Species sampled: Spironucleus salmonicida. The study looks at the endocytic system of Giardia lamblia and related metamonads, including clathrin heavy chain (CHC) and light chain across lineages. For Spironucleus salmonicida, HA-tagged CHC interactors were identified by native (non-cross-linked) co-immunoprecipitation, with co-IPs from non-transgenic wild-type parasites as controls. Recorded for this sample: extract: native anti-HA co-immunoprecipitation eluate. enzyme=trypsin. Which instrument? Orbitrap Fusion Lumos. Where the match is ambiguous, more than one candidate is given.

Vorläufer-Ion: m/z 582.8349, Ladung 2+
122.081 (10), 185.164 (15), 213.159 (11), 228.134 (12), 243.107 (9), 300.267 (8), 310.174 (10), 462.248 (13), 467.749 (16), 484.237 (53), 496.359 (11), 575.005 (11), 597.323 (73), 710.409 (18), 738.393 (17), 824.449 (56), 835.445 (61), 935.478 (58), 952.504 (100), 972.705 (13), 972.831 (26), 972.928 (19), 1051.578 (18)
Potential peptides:
1) IVQNIISSYK [99%]
PTMs: none | Chemical formula: C53H89N13O16 | Backbone bonds with an ion: 7 of 9
Explained peaks:
m/z 185.164: a2
m/z 213.159: b2
m/z 228.134: internal-VQ
m/z 243.107: internal-QN
m/z 310.174: y2
m/z 467.749: y8-H2O++
m/z 484.237: y4
m/z 597.323: y5
m/z 710.409: y6
m/z 824.449: y7
m/z 935.478: y8-NH3
m/z 952.504: y8
m/z 1051.578: y9